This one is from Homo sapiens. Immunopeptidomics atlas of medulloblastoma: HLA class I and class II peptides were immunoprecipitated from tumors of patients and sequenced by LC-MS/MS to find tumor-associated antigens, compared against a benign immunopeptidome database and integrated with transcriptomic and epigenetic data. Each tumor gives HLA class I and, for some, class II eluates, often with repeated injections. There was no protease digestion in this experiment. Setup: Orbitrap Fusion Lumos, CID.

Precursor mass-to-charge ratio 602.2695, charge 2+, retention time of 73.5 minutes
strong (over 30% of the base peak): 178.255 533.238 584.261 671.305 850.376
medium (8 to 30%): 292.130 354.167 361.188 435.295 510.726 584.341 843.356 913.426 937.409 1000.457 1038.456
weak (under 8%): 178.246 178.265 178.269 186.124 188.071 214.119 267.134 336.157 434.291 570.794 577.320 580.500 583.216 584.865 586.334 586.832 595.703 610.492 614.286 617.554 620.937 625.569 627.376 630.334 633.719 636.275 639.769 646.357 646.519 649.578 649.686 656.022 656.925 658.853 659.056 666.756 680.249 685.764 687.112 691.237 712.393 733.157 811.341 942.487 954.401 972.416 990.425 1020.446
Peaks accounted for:
- 533.24: b5
- 850.38: b8
- 671.31: y6
- 1038.46: b10
- 843.36: y8
- 354.17: y3
- 937.41: b9
- 361.19: b3
- 1020.45: b10-H2O
- 990.43: y9
- 267.13: y2
- 972.42: y9-H2O
- 336.16: y3-H2O
- 214.12: b2
- 614.29: y5
- 186.12: a2
Proposed peptide: NVFGDGPYSTF, 99%
Modifications: none; Share of listed intensity explained: 40%; Cleavages seen: 7 of 10; Precursor neutral mass: 1202.524 Da; Stretches of unproven order: N1-V2, G4-D5, P7-Y8